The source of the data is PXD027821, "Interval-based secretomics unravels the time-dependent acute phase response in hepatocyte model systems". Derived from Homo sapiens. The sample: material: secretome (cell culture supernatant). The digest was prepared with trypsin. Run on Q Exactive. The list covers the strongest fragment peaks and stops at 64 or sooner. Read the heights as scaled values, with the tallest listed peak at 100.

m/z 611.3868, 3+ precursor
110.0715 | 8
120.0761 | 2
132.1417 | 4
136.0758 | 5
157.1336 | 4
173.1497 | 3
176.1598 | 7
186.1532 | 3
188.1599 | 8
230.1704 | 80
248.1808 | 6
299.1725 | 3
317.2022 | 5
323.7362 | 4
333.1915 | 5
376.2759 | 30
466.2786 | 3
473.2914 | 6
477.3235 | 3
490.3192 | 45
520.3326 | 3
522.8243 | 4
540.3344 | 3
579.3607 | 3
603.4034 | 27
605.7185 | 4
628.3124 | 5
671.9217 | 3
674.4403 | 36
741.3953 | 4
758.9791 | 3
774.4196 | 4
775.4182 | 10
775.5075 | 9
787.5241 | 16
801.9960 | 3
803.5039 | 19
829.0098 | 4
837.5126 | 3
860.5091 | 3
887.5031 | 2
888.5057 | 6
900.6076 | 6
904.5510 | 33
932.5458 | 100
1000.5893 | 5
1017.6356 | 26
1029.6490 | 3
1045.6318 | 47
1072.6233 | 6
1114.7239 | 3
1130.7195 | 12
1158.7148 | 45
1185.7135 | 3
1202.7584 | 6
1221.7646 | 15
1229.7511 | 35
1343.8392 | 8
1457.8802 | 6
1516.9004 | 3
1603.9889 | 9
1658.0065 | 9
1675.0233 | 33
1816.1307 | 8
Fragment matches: 376.2759 (y(1)+ +K(+229.16)); 490.3192 (y(2)+ +N); 603.4034 (y(3)+ +I); 674.4403 (y(4)+ +A); 787.5241 (y(5)+ +L); 900.6076 (y(6)+ +I); 1029.6490 (y(7)+ +E); 317.2022 (b(1)+ +(+229.16)-S); 803.5039 (b(3)+ +K(+229.16)E); 932.5458 (b(4)+ +E); 1045.6318 (b(5)+ +I); 1158.7148 (b(6)+ +L); 1229.7511 (b(7)+ +A); 671.9217 (b(8)++ +I); 473.2914 (y(2)-NH3+); 775.5075 (a(3)+); 904.5510 (a(4)+); 1017.6356 (a(5)+); 1130.7195 (a(6)+); 299.1725 (internal AIN); 230.1704 (intact tag)
Suggested sequence: (+229.16)-SK(+229.16)EEILAINK(+229.16)
Est. probability: 0.99
Modifications: a TMT 6/10/11-plex tag on the N-terminus, a TMT 6/10/11-plex tag on K2 and a TMT 6/10/11-plex tag on K10
Formula: C74[13C]12H149N16[15N]3O23
Precursor error: -0.1 ppm
Intensity explained: 71%
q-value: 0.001
Protein match: Cocaine esterase (CES2, O00748)
Protein positions: 296-305
Taxon: Homo sapiens
Observed mass: 1831.139 Da